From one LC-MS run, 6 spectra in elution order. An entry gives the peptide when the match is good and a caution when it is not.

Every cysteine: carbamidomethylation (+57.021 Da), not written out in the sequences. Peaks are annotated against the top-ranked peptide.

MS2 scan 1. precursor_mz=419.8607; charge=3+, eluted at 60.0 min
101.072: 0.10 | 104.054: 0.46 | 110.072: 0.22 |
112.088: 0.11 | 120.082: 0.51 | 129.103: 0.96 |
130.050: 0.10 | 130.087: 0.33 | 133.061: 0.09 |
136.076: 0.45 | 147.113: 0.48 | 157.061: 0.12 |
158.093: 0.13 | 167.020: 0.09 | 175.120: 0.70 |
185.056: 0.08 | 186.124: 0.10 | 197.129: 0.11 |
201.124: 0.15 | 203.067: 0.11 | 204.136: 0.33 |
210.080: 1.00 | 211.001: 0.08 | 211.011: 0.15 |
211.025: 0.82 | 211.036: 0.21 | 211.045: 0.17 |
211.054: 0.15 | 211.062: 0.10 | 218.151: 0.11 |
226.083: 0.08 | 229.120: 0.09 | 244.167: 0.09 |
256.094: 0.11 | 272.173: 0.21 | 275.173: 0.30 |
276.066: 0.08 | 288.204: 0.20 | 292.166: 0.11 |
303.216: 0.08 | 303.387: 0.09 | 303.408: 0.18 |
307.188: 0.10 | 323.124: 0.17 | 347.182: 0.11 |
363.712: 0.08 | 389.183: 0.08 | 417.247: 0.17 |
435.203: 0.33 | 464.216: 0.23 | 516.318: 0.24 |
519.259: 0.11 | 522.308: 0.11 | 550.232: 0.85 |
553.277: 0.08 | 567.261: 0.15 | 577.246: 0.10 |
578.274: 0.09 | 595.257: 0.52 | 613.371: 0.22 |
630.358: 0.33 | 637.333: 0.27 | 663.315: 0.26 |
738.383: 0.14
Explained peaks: 147.113 is y1 | 204.136 is y2 | 275.173 is y3 | 435.203 is y4 | 550.232 is y5 | 663.315 is y6 | 292.166 is b2 | 464.216 is b4 | 595.257 is b5 | 129.103 is y1-H2O | 130.087 is y1-NH3 | 186.124 is y2-H2O | 389.183 is b3-H2O | 577.246 is b5-H2O | 567.261 is a5 | 104.054 is imm. M | 136.076 is imm. Y
Proposed peptide: KYN[Deamidated]GMIDCAGK, very likely, 95%
Mods: deamidation on N3 | Precursor error: +5.8 ppm | Cleavages seen: 8 of 10 | Order taken from the database: K1-Y2, N3-G4

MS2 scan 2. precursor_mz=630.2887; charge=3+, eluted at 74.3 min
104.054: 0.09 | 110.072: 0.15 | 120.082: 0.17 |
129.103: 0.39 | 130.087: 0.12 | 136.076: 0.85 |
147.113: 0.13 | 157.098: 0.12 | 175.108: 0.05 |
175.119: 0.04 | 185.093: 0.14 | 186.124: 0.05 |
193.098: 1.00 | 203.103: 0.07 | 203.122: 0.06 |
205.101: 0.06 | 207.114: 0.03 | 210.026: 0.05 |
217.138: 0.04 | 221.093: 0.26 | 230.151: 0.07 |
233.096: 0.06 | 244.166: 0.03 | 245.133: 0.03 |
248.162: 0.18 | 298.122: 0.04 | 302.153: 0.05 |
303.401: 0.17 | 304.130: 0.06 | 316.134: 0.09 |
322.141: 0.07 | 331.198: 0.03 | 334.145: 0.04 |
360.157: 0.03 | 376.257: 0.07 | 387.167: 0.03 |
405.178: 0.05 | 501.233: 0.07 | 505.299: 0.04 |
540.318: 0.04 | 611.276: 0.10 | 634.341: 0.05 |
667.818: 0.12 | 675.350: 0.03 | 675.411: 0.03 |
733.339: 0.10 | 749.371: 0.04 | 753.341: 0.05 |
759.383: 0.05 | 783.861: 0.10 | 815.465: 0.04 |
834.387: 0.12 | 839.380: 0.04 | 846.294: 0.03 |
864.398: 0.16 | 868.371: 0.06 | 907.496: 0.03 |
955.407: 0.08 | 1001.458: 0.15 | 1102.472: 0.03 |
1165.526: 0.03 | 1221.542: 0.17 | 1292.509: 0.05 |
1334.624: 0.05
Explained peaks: 147.113 is y1 | 248.162 is y2 | 376.257 is y3 | 505.299 is y4 | 634.341 is y5 | 749.371 is y6 | 864.398 is y7 | 1001.458 is y8 | 501.233 is y8++ | 1221.542 is y10 | 611.276 is y10++ | 1334.624 is y11 | 667.818 is y11++ | 733.339 is y12++ | 783.861 is y13++ | 834.387 is y14++ | 221.093 is b2 | 322.141 is b3 | 129.103 is y1-H2O | 130.087 is y1-NH3 | 230.151 is y2-H2O | 304.130 is b3-H2O | 405.178 is b4-H2O | 193.098 is a2 | 175.108 is int TT-CO | 185.093 is int TT-H2O | 203.103 is int TT | 205.101 is int TM-CO | 217.138 is int ML-CO | 233.096 is int TM | 245.133 is int ML | 302.153 is int MLG | 316.134 is int TTM-H2O | 334.145 is int TTM | 104.054 is imm. M | 110.072 is imm. H | 136.076 is imm. Y
Proposed peptide: GYTTMLGYHDDEEKTK with an M+1 precursor, near certain, 99%
Mods: none | Cleavages seen: 13 of 15 | Order taken from the database: G1-Y2, G7-Y8

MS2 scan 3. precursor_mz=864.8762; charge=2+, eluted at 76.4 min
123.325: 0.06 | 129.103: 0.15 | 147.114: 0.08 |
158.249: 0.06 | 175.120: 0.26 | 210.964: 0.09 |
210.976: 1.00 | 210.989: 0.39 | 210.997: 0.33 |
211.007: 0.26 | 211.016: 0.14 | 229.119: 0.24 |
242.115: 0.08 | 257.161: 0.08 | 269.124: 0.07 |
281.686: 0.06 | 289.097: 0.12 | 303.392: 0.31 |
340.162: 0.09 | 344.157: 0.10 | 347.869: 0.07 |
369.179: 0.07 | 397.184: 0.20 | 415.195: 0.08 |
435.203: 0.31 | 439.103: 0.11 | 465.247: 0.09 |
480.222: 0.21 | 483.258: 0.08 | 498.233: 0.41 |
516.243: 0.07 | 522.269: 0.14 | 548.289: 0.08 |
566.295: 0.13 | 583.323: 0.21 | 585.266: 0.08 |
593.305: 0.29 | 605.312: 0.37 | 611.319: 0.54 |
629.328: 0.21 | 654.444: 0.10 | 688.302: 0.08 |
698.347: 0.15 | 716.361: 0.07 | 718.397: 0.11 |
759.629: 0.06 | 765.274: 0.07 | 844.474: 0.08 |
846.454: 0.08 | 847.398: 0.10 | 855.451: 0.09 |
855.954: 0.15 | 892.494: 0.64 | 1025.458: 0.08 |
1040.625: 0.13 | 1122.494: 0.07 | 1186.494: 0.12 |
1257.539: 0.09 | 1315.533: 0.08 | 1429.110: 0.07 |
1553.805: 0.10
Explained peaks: 147.114 is y1 | 435.203 is y3 | 548.289 is y4 | 605.312 is y5 | 718.397 is y6 | 1025.458 is y8 | 229.119 is b2 | 129.103 is y1-H2O | 257.161 is y2-H2O
Proposed peptide: LDAN[Deamidated]GACCM[Oxidation]IGICQK with an M+1 precursor, toss-up, 60%; alternatively LDANGACCM[Oxidation]IGICQK with an M+2 precursor, long shot, 30%
Either deamidation, or the instrument picked a heavier isotope.

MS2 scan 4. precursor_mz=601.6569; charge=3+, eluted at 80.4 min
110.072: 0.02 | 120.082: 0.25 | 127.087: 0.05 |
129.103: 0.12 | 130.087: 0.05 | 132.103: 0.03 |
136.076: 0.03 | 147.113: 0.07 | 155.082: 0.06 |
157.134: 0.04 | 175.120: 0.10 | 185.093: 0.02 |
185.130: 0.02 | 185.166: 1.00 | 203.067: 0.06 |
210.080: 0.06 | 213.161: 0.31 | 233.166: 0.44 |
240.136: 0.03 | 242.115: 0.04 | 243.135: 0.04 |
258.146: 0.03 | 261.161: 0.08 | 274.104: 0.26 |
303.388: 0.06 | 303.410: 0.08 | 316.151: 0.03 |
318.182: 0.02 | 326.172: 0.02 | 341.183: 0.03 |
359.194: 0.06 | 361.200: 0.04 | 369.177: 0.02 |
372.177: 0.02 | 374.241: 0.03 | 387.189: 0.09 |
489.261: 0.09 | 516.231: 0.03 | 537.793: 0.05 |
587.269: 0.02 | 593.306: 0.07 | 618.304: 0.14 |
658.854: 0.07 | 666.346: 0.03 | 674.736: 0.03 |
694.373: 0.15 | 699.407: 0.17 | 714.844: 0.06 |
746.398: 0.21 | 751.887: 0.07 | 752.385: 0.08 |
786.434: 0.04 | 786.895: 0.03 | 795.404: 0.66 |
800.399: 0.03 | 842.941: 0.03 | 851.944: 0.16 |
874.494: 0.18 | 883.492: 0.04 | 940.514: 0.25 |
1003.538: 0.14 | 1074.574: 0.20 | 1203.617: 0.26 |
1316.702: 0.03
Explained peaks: 175.120 is y1 | 361.200 is y2 | 489.261 is y3 | 618.304 is y4 | 746.398 is y5 | 874.494 is y6 | 1003.538 is y7 | 1074.574 is y8 | 537.793 is y8++ | 1203.617 is y9 | 1316.702 is y10 | 658.854 is y10++ | 694.373 is y11++ | 751.887 is y12++ | 795.404 is y13++ | 851.944 is y14++ | 213.161 is b2 | 593.306 is y9-H2O++ | 786.895 is y13-NH3++ | 842.941 is y14-H2O++ | 185.166 is a2 | 157.134 is int AI-CO | 185.130 is int AI | 203.067 is int SD | 240.136 is int EK-H2O | 243.135 is int IE | 258.146 is int EK | 274.104 is int SDA | 316.151 is int LSD | 387.189 is int LSDA | 752.385 is y12++ 13C
Proposed peptide: VLSDAIEAEKKEQWR with an M+1 precursor, near certain, 99%
Mods: none | Cleavages seen: 14 of 14 | Order taken from the database: none

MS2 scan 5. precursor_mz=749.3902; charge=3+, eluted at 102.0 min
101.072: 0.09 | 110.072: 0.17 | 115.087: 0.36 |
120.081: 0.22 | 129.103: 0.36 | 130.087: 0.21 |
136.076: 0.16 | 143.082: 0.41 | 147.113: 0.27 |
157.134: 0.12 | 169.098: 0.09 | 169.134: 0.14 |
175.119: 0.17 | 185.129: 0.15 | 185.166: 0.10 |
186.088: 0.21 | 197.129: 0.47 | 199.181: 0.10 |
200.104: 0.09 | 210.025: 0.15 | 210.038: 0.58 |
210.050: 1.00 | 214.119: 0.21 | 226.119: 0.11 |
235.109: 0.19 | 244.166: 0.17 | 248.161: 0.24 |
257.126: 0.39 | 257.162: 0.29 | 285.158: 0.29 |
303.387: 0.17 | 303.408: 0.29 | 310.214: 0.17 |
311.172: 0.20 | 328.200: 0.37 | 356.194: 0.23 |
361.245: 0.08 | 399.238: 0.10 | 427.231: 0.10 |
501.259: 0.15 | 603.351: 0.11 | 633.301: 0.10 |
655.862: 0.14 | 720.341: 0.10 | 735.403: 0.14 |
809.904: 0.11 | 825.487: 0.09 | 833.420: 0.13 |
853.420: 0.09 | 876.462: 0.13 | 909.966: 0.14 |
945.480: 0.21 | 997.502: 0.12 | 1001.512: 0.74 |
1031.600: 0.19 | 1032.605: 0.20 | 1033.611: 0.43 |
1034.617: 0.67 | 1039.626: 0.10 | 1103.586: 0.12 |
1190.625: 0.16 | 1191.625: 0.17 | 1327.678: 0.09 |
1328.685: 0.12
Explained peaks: 147.113 is y1 | 248.161 is y2 | 361.245 is y3 | 603.351 is y5 | 876.462 is y7 | 1103.586 is y9 | 1190.625 is y10 | 1327.678 is y11 | 809.904 is y14++ | 853.420 is y15++ | 909.966 is y16++ | 945.480 is y17++ | 143.082 is b2 | 200.104 is b3 | 257.126 is b4 | 356.194 is b5 | 427.231 is b6 | 129.103 is y1-H2O | 130.087 is y1-NH3 | 115.087 is a2 | 328.200 is a5 | 399.238 is a6 | 186.088 is int AGG | 214.119 is int GGV | 285.158 is int AGGV | 101.072 is imm. Q | 110.072 is imm. H | 136.076 is imm. Y | 1191.625 is y10 13C | 1328.685 is y11 13C
Proposed peptide: AAGGVALSYGAHSNLCINQLTK with an M+1 precursor, near certain, 99%
Mods: only the fixed ones | Cleavages seen: 15 of 21 | Order taken from the database: Y9-A11, N14-L15, C16-I17, N18-Q19

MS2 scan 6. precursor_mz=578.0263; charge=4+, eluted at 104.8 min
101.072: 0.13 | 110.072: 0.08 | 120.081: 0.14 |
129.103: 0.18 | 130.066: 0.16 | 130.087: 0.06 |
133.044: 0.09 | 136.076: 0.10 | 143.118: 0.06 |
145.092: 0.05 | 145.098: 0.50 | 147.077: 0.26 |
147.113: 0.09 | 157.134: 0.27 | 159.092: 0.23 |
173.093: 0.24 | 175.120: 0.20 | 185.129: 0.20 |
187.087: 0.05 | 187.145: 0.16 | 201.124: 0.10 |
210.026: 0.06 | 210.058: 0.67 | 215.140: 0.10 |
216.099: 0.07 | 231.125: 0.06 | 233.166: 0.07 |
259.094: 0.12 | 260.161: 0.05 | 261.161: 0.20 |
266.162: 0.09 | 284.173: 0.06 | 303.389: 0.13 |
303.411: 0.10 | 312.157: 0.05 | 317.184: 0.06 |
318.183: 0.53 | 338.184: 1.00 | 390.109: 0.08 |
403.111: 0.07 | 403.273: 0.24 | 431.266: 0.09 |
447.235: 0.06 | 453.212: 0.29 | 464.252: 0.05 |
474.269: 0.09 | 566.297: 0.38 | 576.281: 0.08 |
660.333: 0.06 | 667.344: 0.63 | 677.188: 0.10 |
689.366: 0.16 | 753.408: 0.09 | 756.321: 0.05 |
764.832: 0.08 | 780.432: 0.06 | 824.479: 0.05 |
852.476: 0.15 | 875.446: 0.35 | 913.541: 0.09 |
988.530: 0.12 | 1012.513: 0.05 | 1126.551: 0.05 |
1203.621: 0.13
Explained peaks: 175.120 is y1 | 338.184 is y2 | 453.212 is y3 | 566.297 is y4 | 667.344 is y5 | 780.432 is y6 | 266.162 is b2 | 753.408 is b6 | 852.476 is b7 | 1012.513 is b8 | 1126.551 is b9 | 764.832 is b13++ | 756.321 is b13-NH3++ | 824.479 is a7 | 390.109 is int CND | 403.111 is int DN[Deamidated]GD | 110.072 is imm. H | 133.044 is imm. C(cam) | 136.076 is imm. Y | 159.092 is imm. W
Proposed peptide: KHTLSWVCNDN[Deamidated]GDITLDYR with an M+1 precursor, very likely, 85%; alternatively anything else, long shot, 15%
Mods: deamidation on N11 | Cleavages seen: 11 of 18 | Order taken from the database: K1-H2, T3-W6, D10-D13

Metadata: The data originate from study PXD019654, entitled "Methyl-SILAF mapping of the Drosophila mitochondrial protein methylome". The sample was taken from Drosophila melanogaster. Proteolysis was carried out with trypsin. The fragments were produced by HCD.